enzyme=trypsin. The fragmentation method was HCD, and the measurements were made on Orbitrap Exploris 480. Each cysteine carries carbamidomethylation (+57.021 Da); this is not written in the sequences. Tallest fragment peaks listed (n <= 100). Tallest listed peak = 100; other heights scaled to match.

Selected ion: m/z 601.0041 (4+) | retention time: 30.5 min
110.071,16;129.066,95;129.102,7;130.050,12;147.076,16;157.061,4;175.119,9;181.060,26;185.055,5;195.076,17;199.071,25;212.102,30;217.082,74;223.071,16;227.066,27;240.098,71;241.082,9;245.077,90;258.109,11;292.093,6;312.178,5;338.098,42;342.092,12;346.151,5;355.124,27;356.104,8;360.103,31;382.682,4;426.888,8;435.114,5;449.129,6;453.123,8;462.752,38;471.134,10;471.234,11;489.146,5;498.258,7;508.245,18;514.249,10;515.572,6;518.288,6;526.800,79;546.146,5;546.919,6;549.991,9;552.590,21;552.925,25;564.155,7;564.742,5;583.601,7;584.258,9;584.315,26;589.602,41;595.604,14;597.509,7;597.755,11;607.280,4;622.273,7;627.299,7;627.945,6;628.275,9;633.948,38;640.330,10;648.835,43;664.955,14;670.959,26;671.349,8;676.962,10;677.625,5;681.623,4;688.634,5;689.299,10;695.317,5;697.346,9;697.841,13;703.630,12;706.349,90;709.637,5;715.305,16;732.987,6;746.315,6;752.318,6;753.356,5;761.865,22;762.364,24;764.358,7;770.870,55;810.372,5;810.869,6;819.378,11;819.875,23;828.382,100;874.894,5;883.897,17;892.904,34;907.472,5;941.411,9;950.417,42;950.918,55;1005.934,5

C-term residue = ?
Q = glutamine.

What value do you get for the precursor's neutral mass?
The m/z less the proton mass (1.00728), all multiplied by 4, is 2399.987 Da.

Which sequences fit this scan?
EQDEDEDEDEDKPRPSRPSQ
Estimated probability: 99%

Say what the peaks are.
y14++ at 828.382; y1-H2O at 129.066; DE internal at 245.077; y12++ at 706.349; y9++ at 526.800; y2-NH3 at 217.082; b2-H2O at 240.098; y16++ M+1 at 950.918; y13++ at 770.870; y11++ at 648.835; y16++ at 950.417; y16+++ at 633.948; y8++ at 462.752; y15++ at 892.904; DED internal at 360.103; b3-H2O at 355.124; DE-H2O internal at 227.066; y10++ at 584.315; y14+++ M+1 at 552.925; y13-H2O++ M+1 at 762.364; y14-NH3++ at 819.875; y13-H2O++ at 761.865; y14+++ at 552.590; y15-H2O++ at 883.897; y18+++ at 715.305; y1 at 147.076; y15+++ at 595.604; y12-NH3++ at 697.841; DED-H2O internal at 342.092; y1-NH3 at 130.050; y12+++ at 471.234; y14-H2O++ at 819.378; b2 at 258.109; y13+++ at 514.249; y17+++ at 676.962; b2-NH3 at 241.082; y16-H2O++ at 941.411; y12-H2O++ at 697.346; y6 at 671.349; b3-NH3 at 356.104; y9-NH3++ at 518.288; b19+++ at 752.318; y8-NH3 at 907.472; y17-H2O++ at 1005.934; DEDE internal at 489.146

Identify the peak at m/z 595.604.
The signal at m/z 595.604 corresponds to y15+++, namely the last 15 residues (EDEDEDKPRPSRPSQ), charge 3+.

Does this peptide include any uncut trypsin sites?
None.